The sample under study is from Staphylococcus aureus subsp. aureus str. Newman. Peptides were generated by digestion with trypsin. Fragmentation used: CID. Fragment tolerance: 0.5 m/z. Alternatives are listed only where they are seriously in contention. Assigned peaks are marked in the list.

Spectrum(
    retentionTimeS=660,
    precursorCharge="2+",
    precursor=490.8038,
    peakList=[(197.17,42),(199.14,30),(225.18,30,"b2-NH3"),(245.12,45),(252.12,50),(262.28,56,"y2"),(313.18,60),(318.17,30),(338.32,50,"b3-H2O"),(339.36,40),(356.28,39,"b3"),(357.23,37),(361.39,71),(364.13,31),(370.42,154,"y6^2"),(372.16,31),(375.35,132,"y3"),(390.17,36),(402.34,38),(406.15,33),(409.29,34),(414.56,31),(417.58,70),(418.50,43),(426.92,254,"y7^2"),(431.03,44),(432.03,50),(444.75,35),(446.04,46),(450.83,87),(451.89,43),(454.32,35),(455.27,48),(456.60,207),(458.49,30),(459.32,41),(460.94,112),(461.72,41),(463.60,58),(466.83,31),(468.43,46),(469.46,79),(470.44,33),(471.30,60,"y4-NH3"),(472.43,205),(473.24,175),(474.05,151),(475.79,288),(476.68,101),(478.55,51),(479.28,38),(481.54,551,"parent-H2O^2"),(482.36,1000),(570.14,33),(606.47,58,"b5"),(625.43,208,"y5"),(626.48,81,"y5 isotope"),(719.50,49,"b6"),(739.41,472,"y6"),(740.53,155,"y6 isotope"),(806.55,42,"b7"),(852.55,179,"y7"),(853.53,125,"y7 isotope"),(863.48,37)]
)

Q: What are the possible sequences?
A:
#1 KINHLISR | near certain, 99%